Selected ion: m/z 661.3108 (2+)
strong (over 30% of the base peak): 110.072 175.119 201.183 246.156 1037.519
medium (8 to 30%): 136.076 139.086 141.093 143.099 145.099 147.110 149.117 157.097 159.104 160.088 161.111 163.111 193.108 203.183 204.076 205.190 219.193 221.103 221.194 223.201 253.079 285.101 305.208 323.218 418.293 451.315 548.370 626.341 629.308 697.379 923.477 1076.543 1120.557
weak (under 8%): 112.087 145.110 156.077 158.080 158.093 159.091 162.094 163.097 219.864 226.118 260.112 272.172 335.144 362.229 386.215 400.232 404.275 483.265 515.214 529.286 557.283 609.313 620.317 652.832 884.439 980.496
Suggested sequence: HM[Oxidation]GGPEAPPAWR
Probability correct: 0.95
Close rivals: none
Theoretical neutral mass: 1320.6033 Da
Mass error: +2.8 ppm
Share of listed intensity explained: 38%
Cleavages seen: 7 of 11
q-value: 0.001
Observed mass: 1320.607 Da
Order not fixed by the main ion series: H1-M2, P5-E6, P9-W11
Fragment annotation:
imm H	110.072
imm R-17	112.087
y1-17	158.093
imm W	159.091
y1	175.119
b2-64	221.103
b2	285.101
b4-64	335.144
y4	529.286
y5-17	609.313
y5	626.341
precursor-64^2	629.308
y6	697.379
y8	923.477
y9	980.496
y10	1037.519
y11-64	1120.557

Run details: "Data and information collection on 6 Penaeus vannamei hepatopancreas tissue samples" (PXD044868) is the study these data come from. This sample is of Penaeus vannamei origin. Conditions of this sample: material: hepatopancreas; treatment: white spot syndrome virus infection; time: 12 h post infection. Protease for the digest: trypsin. What were the spectra measured on? Q Exactive HF.